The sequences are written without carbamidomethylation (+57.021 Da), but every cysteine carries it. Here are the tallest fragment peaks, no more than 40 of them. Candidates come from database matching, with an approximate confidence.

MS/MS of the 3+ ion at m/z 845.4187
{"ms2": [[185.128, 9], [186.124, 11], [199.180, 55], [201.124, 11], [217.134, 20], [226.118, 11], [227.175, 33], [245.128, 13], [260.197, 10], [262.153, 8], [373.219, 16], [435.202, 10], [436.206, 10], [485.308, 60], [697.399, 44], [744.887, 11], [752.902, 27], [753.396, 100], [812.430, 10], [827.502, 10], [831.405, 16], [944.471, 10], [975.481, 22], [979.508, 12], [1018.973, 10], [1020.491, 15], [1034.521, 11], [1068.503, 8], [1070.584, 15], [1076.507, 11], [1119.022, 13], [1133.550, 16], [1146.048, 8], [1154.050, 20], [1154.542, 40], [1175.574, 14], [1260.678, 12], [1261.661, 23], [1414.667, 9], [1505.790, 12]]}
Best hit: LLATVDLEHQAEEDAEYLAFQ[+0.9840]K
How sure: 35%
Lower-ranked matches: LLATVDLEHQ[+0.9840]AEEDAEYLAFQK 15%
Localization is not certain.
Explained peaks, assuming the first:
a2: 199.180
b2: 227.175
y6-NH3: 753.396
y17^2+: 1018.973
y18^2+: 1068.503
y19^2+: 1119.022
y20-NH3^2+: 1146.048
y20^2+: 1154.542
y12: 1414.667

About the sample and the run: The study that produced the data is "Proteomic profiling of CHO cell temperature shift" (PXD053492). Derived from Cricetulus griseus. The study asks how lowering culture temperature changes the proteome of a monoclonal antibody-producing CHO-K1 cell line. Shake-flask cultures were grown at 37 °C, and after 48 h some flasks were shifted to 31 °C while the others stayed at 37 °C. Cells were sampled for label-free LC-MS/MS proteomics. Conditions of this sample: strain: CHO-K1 (monoclonal antibody producing); material: cells; medium: SFM-II; treatment: 37 °C (no shift). Digested with trypsin. How were the spectra acquired? On Orbitrap Eclipse, using HCD.